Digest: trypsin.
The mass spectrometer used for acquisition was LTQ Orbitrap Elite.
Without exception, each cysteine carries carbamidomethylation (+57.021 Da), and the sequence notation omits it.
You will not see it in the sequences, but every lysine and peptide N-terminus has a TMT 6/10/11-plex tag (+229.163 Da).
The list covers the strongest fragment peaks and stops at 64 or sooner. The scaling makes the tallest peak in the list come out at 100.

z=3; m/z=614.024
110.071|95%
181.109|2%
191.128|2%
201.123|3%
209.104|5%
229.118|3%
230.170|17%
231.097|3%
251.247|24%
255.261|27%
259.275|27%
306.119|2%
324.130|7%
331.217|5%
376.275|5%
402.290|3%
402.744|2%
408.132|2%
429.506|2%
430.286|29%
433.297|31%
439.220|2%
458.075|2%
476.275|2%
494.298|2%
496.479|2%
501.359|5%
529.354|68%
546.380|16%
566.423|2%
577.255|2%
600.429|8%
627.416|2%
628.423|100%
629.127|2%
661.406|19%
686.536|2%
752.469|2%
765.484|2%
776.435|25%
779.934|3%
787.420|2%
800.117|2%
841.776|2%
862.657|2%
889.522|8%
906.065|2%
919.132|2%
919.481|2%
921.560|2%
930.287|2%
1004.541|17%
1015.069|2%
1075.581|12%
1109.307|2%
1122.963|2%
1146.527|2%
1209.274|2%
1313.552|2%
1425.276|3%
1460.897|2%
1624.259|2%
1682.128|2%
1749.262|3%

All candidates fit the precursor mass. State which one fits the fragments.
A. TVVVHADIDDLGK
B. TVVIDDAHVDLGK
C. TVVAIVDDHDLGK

Answer: A
Series b and y, matched ions: 14 for A, 7 for B and 7 for C.

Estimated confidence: confident, 99%
Assigned peaks: 110.071 [Imm-H], 181.109 [int. HA-CO], 201.123 [int. DI-CO], 209.104 [int. HA], 229.118 [int. DI], 230.170 [cleaved tag], 324.130 [int. HAD], 331.217 [b1], 376.275 [y1], 402.290 [a2], 430.286 [b2], 433.297 [y2], 476.275 [b7++], 501.359 [a3], 529.354 [b3], 546.380 [y3], 600.429 [a4], 628.423 [b4], 661.406 [y4], 765.484 [b5], 776.435 [y5], 889.522 [y6], 1004.541 [y7], 1075.581 [y8]